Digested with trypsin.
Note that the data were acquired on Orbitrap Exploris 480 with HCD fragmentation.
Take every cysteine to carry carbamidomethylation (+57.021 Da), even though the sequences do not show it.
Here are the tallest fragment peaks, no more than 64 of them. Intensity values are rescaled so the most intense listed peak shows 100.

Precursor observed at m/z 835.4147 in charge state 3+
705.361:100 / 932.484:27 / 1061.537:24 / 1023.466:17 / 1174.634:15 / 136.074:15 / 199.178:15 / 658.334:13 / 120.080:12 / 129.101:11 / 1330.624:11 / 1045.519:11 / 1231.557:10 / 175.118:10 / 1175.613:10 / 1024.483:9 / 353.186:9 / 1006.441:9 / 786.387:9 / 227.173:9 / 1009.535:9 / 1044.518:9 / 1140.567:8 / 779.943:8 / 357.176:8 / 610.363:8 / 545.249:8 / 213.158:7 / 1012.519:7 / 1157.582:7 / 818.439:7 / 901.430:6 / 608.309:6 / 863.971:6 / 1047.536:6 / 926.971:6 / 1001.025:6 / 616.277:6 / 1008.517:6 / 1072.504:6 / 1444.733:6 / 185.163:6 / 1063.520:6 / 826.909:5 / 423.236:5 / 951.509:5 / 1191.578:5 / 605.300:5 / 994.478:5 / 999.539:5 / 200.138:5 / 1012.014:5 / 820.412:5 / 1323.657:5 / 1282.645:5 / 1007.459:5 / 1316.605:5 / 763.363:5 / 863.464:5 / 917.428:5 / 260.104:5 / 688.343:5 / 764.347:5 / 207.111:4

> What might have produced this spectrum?
SKDDVIQMQGEVLENLPNATFR, 90%

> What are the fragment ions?
175.118 (y1) | 423.236 (y3) | 608.309 (y5) | 705.361 (y6) | 353.186 (y6^2+) | 818.439 (y7) | 932.484 (y8) | 1061.537 (y9) | 1174.634 (y10) | 545.249 (b5) | 658.334 (b6) | 786.387 (b7) | 917.428 (b8) | 1231.557 (b11) | 616.277 (b11^2+) | 1330.624 (b12) | 688.343 (y6-NH3) | 1044.518 (y9-NH3) | 1157.582 (y10-NH3) | 185.163 (VI-CO internal) | 213.158 (VI internal) | 260.104 (QM internal) | 357.176 (LEN internal) | 120.080 (Imm-F) | 1045.519 (y9-NH3 M+1)